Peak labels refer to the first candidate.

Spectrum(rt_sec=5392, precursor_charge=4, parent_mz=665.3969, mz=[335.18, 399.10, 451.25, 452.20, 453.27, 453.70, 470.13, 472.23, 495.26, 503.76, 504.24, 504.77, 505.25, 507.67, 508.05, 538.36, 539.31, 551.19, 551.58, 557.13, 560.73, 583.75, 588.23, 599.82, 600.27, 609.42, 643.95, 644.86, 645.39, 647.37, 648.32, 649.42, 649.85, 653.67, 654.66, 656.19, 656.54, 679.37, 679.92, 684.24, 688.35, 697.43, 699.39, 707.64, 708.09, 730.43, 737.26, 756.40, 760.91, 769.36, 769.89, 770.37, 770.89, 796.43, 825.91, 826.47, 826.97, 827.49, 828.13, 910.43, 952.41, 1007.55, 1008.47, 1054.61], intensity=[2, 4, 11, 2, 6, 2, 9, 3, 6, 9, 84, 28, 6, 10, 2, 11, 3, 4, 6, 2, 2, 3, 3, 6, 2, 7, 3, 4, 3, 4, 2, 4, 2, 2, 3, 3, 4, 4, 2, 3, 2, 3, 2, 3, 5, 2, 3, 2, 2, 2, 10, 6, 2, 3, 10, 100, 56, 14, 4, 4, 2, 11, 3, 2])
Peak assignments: [(451.25, "y1 +K(+304.21)"), (538.36, "y2 +S"), (609.42, "y3 +A"), (756.40, "y4 +M(+15.99)"), (910.43, "y6 +PG"), (1007.55, "y7 +P"), (504.24, "y7^2"), (769.89, "b8^2"), (826.47, "b9^2 +L"), (452.20, "y1+i"), (539.31, "y2+i"), (1008.47, "y7+i")]
Assignment: (+304.21)-K(+304.21)PELVISYLPPGM(+15.99)ASK(+304.21)
Confidence: 0.99
Modified residues: a TMTpro tag on the N-terminus, a TMTpro tag on K1, oxidation on M13 and a TMTpro tag on K16
Formula: C104[13C]21H207N21[15N]6O32S
Mass error: -2.4 ppm
Share of listed intensity explained: 47%
Bonds covered: 7 of 15
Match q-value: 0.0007
Organism: Homo sapiens

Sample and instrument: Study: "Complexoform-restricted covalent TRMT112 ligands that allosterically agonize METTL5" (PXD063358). The origin of the sample is Homo sapiens. The sample: strain: Ramos; material: cells; extract: streptavidin enrichment of probe-labelled proteins (protein-directed ABPP); method: TMT multiplex, MS3, Orbitrap; multiplexed conditions: DMSO or competitors FWG-1A, FWG-1B, FWG-2A, FWG-2B (50 µM, 3 h) followed by alkyne probes FWG-3A, FWG-3B, FWG-4A, FWG-4B (10 µM, 1 h); fraction: 10. Peptides were generated by digestion with trypsin. Fragmentation = CID. Low-resolution MS/MS; allow 0.5 m/z on fragment masses.